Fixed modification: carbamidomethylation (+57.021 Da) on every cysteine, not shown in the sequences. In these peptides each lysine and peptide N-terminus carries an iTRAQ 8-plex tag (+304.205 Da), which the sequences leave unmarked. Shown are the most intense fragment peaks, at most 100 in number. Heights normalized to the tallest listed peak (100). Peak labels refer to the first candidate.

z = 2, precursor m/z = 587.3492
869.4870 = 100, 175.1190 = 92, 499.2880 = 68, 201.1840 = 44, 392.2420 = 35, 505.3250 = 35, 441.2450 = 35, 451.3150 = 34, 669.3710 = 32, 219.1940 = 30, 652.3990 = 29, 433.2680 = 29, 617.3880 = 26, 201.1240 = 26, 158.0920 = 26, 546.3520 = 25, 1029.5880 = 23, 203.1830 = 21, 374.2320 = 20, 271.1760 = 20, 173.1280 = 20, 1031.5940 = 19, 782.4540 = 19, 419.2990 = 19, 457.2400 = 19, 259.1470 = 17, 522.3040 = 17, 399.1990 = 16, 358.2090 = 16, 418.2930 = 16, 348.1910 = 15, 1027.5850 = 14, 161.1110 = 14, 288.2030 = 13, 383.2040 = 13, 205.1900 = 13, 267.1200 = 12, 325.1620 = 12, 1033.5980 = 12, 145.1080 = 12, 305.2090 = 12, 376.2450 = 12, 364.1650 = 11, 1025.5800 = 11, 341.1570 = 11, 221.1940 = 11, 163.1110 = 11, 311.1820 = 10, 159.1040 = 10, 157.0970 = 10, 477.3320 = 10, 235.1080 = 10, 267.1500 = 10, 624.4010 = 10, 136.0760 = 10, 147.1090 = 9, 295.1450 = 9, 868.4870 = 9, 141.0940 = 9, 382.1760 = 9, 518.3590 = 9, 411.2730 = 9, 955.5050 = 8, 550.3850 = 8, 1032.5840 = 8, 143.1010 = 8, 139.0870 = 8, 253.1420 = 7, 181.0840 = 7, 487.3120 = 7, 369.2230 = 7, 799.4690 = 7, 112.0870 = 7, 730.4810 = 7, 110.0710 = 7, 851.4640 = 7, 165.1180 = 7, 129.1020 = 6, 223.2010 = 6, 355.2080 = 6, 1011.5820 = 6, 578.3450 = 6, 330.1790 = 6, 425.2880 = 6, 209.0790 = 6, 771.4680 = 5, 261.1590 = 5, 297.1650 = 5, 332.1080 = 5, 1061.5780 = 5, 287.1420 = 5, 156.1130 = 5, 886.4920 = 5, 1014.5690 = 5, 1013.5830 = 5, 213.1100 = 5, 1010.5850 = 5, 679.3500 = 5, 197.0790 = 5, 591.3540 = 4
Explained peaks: 175.1190 y_1+ | 392.2420 b_1+ | 505.3250 b_2+ | 669.3710 y_5+ | 652.3990 b_3+ | 158.0920 y_1-NH3+ | 271.1760 y_2-NH3+ | 782.4540 y_6+ | 522.3040 y_4+ | 358.2090 y_3-NH3+ | 348.1910 internal-FSL | 288.2030 y_2+ | 364.1650 internal-FFS-H2O | 477.3320 a_2+ | 624.4010 a_3+ | 868.4870 b_5-H2O+ | 382.1760 internal-FFS | 253.1420 y_4-NH3++ | 487.3120 b_2-H2O+ | 799.4690 b_4+ | 112.0870 immonium R-NH3 | 578.3450 prec-H2O++ | 330.1790 internal-FSL-H2O | 771.4680 a_4+ | 886.4920 b_5+
Top hit: SIFFSLR (99%)
Modified residues: only the fixed ones; Molecular formula: C49[13C]7H88N13[15N]O13; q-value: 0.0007; Measured neutral mass: 1172.684 Da; Residues whose order the peaks leave open: none

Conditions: organism=Phaeodactylum tricornutum. The sample: material: cells. The proteins had been digested by trypsin. Mass spectrometer used: LTQ Orbitrap Velos.